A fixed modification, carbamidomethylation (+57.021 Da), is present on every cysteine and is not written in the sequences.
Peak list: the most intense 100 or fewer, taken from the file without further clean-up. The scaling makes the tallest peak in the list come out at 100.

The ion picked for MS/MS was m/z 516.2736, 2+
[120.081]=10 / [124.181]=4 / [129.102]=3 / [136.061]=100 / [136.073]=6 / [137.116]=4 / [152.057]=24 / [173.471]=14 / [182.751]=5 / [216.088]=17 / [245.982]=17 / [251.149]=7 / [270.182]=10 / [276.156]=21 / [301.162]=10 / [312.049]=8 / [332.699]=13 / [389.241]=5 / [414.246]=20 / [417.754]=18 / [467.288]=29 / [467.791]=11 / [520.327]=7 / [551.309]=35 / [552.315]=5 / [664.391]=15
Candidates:
#1 VGILHLGS(ph)R - 99%
Modified residues: phosphorylation on S8
Chemical formula: C42H75N14O14P
Calculated monoisotopic mass: 1030.5325 Da
Error: +0.2 ppm
Matched intensity: 50%
Cleavages seen: 2 of 8
Organism: Homo sapiens
Observed mass: 1030.533 Da
Order not fixed by the main ion series: V1-I3, L4-H5, L6-R9
Ions assigned: 129.102 a2, 251.149 int LH, 270.182 b3, 276.156 y5-98(2+), 301.162 y3-98, 332.699 y6-98(2+), 389.241 y7-98(2+), 414.246 y4-98, 417.754 y8-98(2+), 467.288 precursor-98(2+), 467.791 precursor-98(2+) isotope, 520.327 b5, 551.309 y5-98, 552.315 y5-98 isotope, 664.391 y6-98

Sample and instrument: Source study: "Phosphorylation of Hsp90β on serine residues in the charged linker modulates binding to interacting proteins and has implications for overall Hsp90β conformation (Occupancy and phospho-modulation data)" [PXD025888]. The origin of the sample is Homo sapiens. Acquisition was done on Orbitrap Fusion.